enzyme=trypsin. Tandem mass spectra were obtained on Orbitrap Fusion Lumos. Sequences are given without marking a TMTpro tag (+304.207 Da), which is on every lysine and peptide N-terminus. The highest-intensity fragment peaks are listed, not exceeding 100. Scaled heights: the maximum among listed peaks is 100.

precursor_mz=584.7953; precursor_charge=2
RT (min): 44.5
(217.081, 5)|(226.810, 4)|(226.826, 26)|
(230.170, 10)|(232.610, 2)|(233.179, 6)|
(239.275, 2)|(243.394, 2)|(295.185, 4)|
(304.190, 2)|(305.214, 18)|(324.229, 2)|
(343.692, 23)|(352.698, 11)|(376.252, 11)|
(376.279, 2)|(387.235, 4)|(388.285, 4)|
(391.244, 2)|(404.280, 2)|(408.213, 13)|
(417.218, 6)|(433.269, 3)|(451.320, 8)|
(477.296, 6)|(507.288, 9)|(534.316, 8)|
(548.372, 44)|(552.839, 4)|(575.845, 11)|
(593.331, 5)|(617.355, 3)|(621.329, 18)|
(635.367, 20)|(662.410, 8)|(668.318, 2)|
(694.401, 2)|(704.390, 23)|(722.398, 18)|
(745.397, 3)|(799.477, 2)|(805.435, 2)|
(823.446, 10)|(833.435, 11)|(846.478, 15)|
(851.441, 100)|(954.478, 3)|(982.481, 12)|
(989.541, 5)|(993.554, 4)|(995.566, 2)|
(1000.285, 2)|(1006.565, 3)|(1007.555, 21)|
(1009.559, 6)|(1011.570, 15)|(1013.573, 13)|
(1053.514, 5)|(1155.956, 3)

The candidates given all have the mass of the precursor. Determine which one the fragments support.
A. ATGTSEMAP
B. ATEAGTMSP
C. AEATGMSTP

Result: A, ATGTSEMAP. Matched b and y ions stand at 8 for A, 3 for B and 2 for C.

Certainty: very strong, 99%
Fragment ions:
mz,ion
376.252,b1+
477.296,b2+
534.316,b3+
635.367,b4+
722.398,b5+
851.441,b6+
982.481,b7+
1053.514,b8+
617.355,b4-H2O+
704.390,b5-H2O+
833.435,b6-H2O+
694.401,a5+
823.446,a6+
305.214,tag ion